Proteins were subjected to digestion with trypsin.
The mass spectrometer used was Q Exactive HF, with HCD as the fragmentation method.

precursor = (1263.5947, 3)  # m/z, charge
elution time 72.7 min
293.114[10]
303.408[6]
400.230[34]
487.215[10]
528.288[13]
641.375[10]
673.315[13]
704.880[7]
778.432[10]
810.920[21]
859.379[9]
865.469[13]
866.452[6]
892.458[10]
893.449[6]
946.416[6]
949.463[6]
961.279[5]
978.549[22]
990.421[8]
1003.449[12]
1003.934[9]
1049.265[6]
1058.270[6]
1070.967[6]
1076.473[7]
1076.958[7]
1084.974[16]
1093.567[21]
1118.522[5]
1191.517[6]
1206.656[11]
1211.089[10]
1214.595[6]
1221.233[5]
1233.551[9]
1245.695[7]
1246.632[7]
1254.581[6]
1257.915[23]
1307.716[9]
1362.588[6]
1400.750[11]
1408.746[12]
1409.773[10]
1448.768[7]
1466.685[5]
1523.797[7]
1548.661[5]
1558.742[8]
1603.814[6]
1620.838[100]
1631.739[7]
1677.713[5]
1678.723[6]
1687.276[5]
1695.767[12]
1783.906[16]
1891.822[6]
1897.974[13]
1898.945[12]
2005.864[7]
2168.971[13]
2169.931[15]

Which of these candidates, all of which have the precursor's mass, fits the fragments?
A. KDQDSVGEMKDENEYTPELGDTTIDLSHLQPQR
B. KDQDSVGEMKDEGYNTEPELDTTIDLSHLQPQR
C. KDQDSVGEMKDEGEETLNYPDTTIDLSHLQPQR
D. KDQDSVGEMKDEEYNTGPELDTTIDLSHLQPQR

Candidate C: KDQDSVGEMKDEGEETLNYPDTTIDLSHLQPQR. A count of matched b and y ions gives 20 for A, 21 for B, 34 for C and 21 for D.

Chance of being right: 99%
Fragment ions: 400.230 is y3; 528.288 is y4; 641.375 is y5; 778.432 is y6; 865.469 is y7; 978.549 is y8; 1093.567 is y9; 1206.656 is y10; 1307.716 is y11; 1408.746 is y12; 704.880 is y12(2+); 1523.797 is y13; 1620.838 is y14; 810.920 is y14(2+); 1783.906 is y15; 892.458 is y15(2+); 1897.974 is y16; 949.463 is y16(2+); 1558.742 is y27(2+); 487.215 is b4; 673.315 is b6; 859.379 is b8; 990.421 is b9; 1118.522 is b10; 1233.551 is b11; 1362.588 is b12; 1548.661 is b14; 1677.713 is b15; 1891.822 is b17; 946.416 is b17(2+); 2005.864 is b18; 1003.449 is b18(2+); 2168.971 is b19; 1084.974 is b19(2+); 1603.814 is y14-17; 1076.473 is b19-17(2+); 1257.915 is p-17(3+); 1678.723 is b15 isotope